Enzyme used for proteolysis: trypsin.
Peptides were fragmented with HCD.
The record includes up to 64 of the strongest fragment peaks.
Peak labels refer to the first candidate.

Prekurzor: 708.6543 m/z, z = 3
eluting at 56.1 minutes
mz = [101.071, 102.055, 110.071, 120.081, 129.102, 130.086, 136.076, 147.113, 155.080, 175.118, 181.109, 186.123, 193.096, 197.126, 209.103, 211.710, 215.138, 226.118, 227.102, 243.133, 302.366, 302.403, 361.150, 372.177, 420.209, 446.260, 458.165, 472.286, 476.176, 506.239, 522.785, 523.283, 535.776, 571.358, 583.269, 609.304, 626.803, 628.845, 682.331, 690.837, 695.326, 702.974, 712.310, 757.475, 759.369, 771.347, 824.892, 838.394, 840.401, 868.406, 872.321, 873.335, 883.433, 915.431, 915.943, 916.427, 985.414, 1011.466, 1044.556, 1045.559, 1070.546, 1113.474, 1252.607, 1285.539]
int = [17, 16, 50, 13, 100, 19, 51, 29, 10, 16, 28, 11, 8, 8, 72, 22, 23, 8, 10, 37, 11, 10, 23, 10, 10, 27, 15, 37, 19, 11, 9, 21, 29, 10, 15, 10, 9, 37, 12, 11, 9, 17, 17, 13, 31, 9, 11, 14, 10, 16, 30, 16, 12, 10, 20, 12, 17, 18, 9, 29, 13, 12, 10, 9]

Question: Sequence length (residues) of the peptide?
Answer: It has 19 residues.

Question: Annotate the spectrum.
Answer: Q immonium = 101.071 | E immonium = 102.055 | H immonium = 110.071 | y1-H2O = 129.102 | y1-NH3 = 130.086 | Y immonium = 136.076 | y1 = 147.113 | y4 = 420.209 | b5-H2O = 458.165 | b5 = 476.176 | y9 2+ = 506.239 | y5 = 583.269 | y11 2+ = 626.803 | y12-NH3 2+ = 682.331 | y12 2+ = 690.837 | p-NH3 3+ = 702.974 | y6 = 712.310 | y13 2+ = 759.369 | b14 2+ = 771.347 | y14 2+ = 824.892 | y7 = 840.401 | y15 2+ = 868.406 | b8 = 872.321 | b8 M+1 = 873.335 | b9 = 985.414 | y9 = 1011.466 | b10 = 1113.474 | y11 = 1252.607

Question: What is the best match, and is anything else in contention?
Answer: [-17.0265]-QGGYSMHQLQGNKEYGSEK [confident, 99%]

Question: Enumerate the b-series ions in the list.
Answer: b5, b8, b9, b10 and b14.

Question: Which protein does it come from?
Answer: Arf-GAP with SH3 domain, ANK repeat and PH domain-containing protein 1 (Asap1, Q9QWY8, Mus musculus), residues 324 to 342; number of other genes with the same peptide: 2.

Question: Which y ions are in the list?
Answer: y1, y4, y5, y6, y7, y9, y11, y12, y13, y14 and y15.

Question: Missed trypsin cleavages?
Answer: It contains 1, located after K13.